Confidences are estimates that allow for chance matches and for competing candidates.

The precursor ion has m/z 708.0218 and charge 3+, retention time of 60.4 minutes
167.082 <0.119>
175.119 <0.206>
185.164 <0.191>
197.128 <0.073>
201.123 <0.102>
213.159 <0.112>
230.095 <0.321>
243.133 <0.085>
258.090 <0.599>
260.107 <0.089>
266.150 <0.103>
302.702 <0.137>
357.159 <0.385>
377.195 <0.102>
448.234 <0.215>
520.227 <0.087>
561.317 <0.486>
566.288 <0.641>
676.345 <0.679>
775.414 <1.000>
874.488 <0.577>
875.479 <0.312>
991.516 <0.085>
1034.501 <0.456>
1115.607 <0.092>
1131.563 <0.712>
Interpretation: VLMQDFTGVPC[Carbamidomethyl]VVDLAAMR, 99%
Molecular formula: C92H152N24O27S3 | Matched intensity: 86% | Bond coverage: 10 of 18 | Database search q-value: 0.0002
Assigned peaks: 175.119 [y1] | 377.195 [y3] | 448.234 [y4] | 561.317 [y5] | 676.345 [y6] | 775.414 [y7] | 874.488 [y8] | 1034.501 [y9] | 1131.563 [y10] | 566.288 [y10^2] | 213.159 [b2] | 185.164 [a2] | 197.128 [VP internal] | 230.095 [PC[Carbamidomethyl]-CO internal] | 258.090 [PC[Carbamidomethyl] internal] | 260.107 [MQ internal] | 357.159 [VPC[Carbamidomethyl] internal]

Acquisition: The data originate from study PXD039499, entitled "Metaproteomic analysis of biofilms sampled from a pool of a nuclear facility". Conditions of this sample: organism: biofilm bacterial community (Sphingomonas, Caulobacter, Acidovorax); material: biofilm scraped from pool wall; setting: storage pool for radioactive materials in a nuclear facility. Proteins were subjected to digestion with trypsin. Measured on Q Exactive HF.